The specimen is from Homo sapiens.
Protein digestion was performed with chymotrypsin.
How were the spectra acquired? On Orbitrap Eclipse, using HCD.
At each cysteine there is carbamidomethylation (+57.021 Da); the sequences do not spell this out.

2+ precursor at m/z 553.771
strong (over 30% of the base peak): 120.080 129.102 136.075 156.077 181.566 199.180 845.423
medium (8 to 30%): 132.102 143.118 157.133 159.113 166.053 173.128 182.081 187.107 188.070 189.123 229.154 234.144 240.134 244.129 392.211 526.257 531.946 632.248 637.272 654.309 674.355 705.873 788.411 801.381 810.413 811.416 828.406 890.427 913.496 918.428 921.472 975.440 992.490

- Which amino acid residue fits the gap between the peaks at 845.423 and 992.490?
  The two peaks differ by 147.067; this matches phenylalanine (F), residue mass 147.068.

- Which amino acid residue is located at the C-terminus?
  It is leucine or isoleucine (L/I).

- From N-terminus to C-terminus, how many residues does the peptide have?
  The peptide is 13 residues long.

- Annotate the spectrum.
  132.10 is y1+ | 189.12 is y2+ | 674.36 is y8+ | 845.42 is y10+ | 992.49 is y11+ | 975.44 is b12+ | 120.08 is imm(F)

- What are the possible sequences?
  GGFGNSRGGGAGL, probability 0.99

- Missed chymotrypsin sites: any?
  Missed after F3; count 1.

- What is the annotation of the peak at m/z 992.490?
  At m/z 992.490: y11+, corresponding to the last 11 residues (FGNSRGGGAGL), charge 1+.

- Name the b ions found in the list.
  b12.